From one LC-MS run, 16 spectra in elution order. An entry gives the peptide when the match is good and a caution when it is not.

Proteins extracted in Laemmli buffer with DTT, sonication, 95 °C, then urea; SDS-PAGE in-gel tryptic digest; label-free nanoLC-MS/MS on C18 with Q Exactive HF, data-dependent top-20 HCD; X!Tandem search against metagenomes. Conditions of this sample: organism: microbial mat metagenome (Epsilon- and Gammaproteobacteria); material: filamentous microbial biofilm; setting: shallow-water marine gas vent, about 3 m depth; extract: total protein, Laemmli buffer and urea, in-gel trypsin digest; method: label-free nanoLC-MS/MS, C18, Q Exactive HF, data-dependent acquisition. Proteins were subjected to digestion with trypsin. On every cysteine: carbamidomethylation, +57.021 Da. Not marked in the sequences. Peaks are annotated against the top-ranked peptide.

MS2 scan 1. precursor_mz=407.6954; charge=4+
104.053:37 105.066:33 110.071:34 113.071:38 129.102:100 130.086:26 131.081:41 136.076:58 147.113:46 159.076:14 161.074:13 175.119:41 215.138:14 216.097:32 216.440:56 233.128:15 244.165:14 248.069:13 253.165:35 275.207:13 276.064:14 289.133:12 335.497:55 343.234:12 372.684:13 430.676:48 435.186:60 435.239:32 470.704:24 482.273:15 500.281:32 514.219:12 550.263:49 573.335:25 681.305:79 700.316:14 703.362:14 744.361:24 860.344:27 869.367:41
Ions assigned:
104.053	immonium M
129.102	y(1)-H2O
130.086	y(1)-NH3
147.113	y(1)
275.207	y(2)
435.186	y(7)^2
435.239	y(3)
470.704	y(8)^2
550.263	y(4)
681.305	y(5)
869.367	y(7)
Candidate sequences:
1. ALRDATGAGMMDCKK with an M+3 precursor - fairly high
Backbone bonds with an ion: 7 of 14
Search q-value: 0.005
Stretches of unproven order: A1-G7, G9-M10

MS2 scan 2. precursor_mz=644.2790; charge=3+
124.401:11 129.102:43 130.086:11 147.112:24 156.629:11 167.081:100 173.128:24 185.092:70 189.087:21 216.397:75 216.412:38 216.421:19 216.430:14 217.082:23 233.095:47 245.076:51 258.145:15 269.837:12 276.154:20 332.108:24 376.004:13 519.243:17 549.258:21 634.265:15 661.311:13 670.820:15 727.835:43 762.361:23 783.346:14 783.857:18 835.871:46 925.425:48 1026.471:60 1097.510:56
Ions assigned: none made
Candidate sequences: unknown

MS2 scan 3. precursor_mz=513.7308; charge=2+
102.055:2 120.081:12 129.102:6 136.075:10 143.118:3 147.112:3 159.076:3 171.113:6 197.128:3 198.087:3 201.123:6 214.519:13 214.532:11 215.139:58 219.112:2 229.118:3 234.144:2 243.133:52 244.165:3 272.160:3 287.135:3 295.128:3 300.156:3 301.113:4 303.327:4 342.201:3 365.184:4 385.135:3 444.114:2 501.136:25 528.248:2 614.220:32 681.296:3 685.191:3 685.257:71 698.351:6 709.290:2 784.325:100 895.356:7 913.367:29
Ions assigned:
102.055	immonium E
143.118	internal VA-CO
171.113	internal VA
201.123	internal EV-CO
215.139	a(2)
229.118	internal EV
243.133	b(2)
300.156	internal EVA
342.201	b(3)
444.114	y(4)
501.136	y(5)
614.220	y(6)
685.257	y(7)
784.325	y(8)
895.356	y(9)-H2O
913.367	y(9)
Candidate sequences:
1. LEVALGGCEG with a sodium ion in place of a proton (+21.982 Da); the site is not settled - fairly high

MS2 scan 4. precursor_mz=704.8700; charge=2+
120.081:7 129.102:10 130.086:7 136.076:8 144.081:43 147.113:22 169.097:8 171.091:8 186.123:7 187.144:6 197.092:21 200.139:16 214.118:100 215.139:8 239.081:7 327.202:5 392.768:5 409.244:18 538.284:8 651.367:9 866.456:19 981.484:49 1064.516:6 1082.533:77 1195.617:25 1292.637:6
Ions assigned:
129.102	y(1)-H2O
130.086	y(1)-NH3
136.076	immonium Y
147.113	y(1)
186.123	a(2)
187.144	internal LT-CO
197.092	b(2)-NH3
214.118	b(2)
215.139	internal LT
327.202	b(3)
409.244	y(3)
538.284	y(4)
651.367	y(5)
981.484	y(8)
1064.516	y(9)-H2O
1082.533	y(9)
1195.617	y(10)
1292.637	y(11)-NH3
Candidate sequences:
1. VNLTTNS[Formyl]LEYVK - low
2. VNLTT[Formyl]NSLEYVK - low
The fragments leave the site open.

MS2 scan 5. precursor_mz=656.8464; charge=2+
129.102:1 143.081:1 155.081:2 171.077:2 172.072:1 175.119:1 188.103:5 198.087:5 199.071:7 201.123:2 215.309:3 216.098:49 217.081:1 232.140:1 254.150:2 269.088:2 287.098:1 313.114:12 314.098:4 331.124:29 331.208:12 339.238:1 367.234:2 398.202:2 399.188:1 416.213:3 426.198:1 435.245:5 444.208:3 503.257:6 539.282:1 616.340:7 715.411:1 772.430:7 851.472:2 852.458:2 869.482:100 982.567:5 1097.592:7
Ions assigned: none made
Candidate sequences: unidentified

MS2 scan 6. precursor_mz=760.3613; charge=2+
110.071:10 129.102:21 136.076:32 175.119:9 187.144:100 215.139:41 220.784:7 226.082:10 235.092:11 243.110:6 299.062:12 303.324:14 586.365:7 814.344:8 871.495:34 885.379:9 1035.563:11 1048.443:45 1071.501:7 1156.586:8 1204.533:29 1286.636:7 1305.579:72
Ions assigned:
136.076	immonium Y
187.144	a(2)
215.139	b(2)
235.092	y(2)
814.344	y(7)
885.379	y(8)
1048.443	y(9)
1156.586	b(11)
1204.533	y(11)
1305.579	y(12)
Candidate sequences:
1. TITGVYATDIVESE and a sodium ion in place of a proton (+21.982 Da), position not fixed by the fragments - fairly high

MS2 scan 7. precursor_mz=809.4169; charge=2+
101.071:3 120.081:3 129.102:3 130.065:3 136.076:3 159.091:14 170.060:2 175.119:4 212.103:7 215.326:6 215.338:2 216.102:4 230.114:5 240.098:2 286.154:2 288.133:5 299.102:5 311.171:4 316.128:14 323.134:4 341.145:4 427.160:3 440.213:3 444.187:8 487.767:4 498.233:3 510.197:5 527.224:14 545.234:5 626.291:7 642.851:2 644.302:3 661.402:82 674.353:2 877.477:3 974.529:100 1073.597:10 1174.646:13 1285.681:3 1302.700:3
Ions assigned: none made
Candidate sequences: not identified

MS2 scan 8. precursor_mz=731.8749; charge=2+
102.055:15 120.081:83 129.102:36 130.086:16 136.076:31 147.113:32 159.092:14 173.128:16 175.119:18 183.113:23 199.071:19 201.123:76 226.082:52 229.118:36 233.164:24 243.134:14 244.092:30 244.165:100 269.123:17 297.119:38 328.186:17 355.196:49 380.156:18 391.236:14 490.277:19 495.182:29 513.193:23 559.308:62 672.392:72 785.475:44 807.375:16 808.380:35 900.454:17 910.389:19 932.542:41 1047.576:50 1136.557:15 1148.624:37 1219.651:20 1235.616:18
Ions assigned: none made
Candidate sequences: no confident match

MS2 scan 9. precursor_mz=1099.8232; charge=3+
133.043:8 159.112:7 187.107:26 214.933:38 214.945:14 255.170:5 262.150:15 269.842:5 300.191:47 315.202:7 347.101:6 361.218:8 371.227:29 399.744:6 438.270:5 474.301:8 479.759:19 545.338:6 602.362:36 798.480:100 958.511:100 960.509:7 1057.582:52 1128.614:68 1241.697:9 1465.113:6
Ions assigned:
133.043	immonium C(cam)
159.112	a(2)
187.107	b(2)
262.150	y(2)
300.191	b(3)
347.101	internal CGE
361.218	y(3)
371.227	b(4)
399.744	y(8)^2
438.270	internal PVGAL
474.301	y(4)
479.759	y(9)^2
545.338	y(5)
602.362	y(6)
798.480	y(8)
958.511	y(9)
1057.582	y(10)
1128.614	y(11)
1241.697	y(12)
Candidate sequences:
1. SVIAPSN[Deamidated]GTGSTDCSDCGECIAVCPVGALVSR - fairly high
Precursor mass error: +1.8 ppm
Backbone bonds with an ion: 13 of 31
Stretches of unproven order: S1-V2, P5-C20, P25-V26, S31-R32

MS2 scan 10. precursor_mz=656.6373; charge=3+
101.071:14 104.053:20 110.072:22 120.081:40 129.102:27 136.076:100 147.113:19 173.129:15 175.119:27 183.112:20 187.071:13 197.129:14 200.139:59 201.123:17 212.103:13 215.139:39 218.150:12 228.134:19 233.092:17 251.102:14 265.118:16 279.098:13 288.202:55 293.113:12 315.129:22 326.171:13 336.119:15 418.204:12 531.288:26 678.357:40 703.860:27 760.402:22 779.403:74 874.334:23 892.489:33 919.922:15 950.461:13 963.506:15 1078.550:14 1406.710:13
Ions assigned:
101.071	immonium Q
104.053	immonium M
120.081	immonium F
175.119	y(1)
315.129	internal EQG
418.204	y(3)
531.288	y(4)
678.357	y(5)
779.403	y(6)
874.334	b(8)
892.489	y(7)
Candidate sequences:
1. ACQEQGAQ[Deamidated]MAITFLNER - low
2. ACQEQ[Deamidated]GAQMAITFLNER - very low
3. ACQ[Deamidated]EQGAQMAITFLNER - very low

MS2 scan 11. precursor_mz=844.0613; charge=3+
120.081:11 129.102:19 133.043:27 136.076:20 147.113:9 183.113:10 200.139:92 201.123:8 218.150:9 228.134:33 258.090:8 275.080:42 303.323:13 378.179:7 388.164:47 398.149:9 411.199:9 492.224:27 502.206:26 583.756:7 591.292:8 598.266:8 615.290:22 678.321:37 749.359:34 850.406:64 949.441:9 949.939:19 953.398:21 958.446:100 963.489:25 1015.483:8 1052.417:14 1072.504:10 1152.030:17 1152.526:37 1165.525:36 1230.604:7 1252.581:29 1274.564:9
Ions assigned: none made
Candidate sequences: unknown

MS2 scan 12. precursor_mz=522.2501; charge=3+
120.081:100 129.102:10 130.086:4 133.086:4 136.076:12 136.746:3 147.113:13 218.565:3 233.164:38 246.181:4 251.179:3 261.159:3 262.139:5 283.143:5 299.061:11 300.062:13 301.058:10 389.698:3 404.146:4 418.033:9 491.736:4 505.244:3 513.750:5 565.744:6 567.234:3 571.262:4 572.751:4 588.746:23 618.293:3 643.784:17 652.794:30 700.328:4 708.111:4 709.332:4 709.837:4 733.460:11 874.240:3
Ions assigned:
120.081	immonium F
129.102	y(1)-H2O
130.086	y(1)-NH3
136.076	immonium Y
147.113	y(1)
233.164	a(2)
246.181	y(2)
261.159	b(2)
513.750	y(8)^2
571.262	y(9)^2
643.784	y(10)-H2O^2
652.794	y(10)^2
700.328	y(11)-H2O^2
709.332	y(11)^2
709.837	y(11)^2+i
Candidate sequences:
1. FIYDTEIWNVVK, carrying a calcium ion in place of two protons (+37.947 Da) at an undetermined site - fairly high

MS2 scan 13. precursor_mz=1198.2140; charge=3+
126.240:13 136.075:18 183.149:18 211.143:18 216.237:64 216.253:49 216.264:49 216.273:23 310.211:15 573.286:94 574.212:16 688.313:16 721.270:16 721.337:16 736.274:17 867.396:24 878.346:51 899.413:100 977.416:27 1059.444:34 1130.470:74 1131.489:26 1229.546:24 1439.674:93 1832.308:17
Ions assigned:
136.075	immonium Y
183.149	internal PI-CO
211.143	internal PI
310.211	internal PIV
573.286	y(5)
688.313	y(6)
736.274	b(7)
878.346	b(9)
899.413	y(8)
977.416	b(10)
1059.444	y(9)
1130.470	y(10)
1229.546	y(11)
1439.674	y(13)
Candidate sequences:
1. ADADAEYAAVIEIN[Deamidated]M[Oxidation]SEITEPIVACPNDPDDVK - low
2. ADADAEYAAVIEINM[Oxidation]SEITEPIVACPNDPDDVK with an M+1 precursor - very low
The extra dalton could be deamidation or an isotope peak.

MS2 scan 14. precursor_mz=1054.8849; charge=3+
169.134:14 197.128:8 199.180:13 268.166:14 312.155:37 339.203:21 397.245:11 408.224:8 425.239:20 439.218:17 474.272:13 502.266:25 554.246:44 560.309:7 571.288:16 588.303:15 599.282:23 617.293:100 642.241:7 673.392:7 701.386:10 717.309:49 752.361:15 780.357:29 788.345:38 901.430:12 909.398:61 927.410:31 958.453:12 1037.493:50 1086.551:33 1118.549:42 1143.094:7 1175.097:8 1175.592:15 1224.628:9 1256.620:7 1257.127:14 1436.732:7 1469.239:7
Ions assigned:
199.180	a(2)
1086.551	y(19)-CH4SO^2
1118.549	y(19)^2
1143.094	y(20)-CH4SO^2
1175.097	y(20)^2
1175.592	y(20)^2+i
1224.628	y(21)-CH4SO^2
1256.620	y(21)^2
1257.127	y(21)^2+i
Candidate sequences:
1. IIPVDIYLPGCAPRPETLQYALM[Oxidation]M[Oxidation]LQK - very low
2. IIPVDIYLP[Oxidation]GCAPRPETLQYALMM[Oxidation]LQK - very low
3. IIPVDIYLP[Oxidation]GCAPRPETLQYALM[Oxidation]MLQK - very low
The fragments leave the site open.

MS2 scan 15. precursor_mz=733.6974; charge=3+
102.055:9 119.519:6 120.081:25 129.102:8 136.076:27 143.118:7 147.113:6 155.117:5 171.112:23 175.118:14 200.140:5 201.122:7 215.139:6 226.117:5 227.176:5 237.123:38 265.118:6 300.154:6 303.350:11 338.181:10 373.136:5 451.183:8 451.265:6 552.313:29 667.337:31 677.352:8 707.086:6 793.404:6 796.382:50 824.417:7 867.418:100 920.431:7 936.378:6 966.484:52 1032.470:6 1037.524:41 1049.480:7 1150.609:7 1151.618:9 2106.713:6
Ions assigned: none made
Candidate sequences: not identified

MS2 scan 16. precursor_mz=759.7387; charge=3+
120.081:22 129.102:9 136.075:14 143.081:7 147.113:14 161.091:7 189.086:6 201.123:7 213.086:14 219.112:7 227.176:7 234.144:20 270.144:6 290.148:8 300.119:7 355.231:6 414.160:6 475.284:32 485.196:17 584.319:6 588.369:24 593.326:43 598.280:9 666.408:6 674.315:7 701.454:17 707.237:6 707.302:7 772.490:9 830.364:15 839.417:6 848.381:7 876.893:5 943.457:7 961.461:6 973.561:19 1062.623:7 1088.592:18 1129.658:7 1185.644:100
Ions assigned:
129.102	y(1)-H2O
147.113	y(1)
161.091	a(2)
189.086	b(2)
201.123	y(4)-NH3^2
213.086	internal PN[Deamidated]
227.176	internal II
234.144	y(2)
300.119	internal PN[Deamidated]S
355.231	internal ALIG
414.160	internal PN[Deamidated]SN
475.284	y(5)
485.196	internal PN[Deamidated]SNA
584.319	y(12)-H2O^2
588.369	y(6)
593.326	y(12)^2
598.280	internal PN[Deamidated]SNAL
674.315	b(7)-H2O
701.454	y(7)
772.490	y(8)
848.381	b(9)-H2O
961.461	b(10)-H2O
973.561	y(10)
1088.592	y(11)
1185.644	y(12)
Candidate sequences:
1. STTSAMLSSIIPN[Deamidated]SNALIGAISK - fairly high
Precursor mass error: +0.4 ppm
Backbone bonds with an ion: 10 of 22
Stretches of unproven order: S1-T2, T3-I11, S14-N15, G19-I21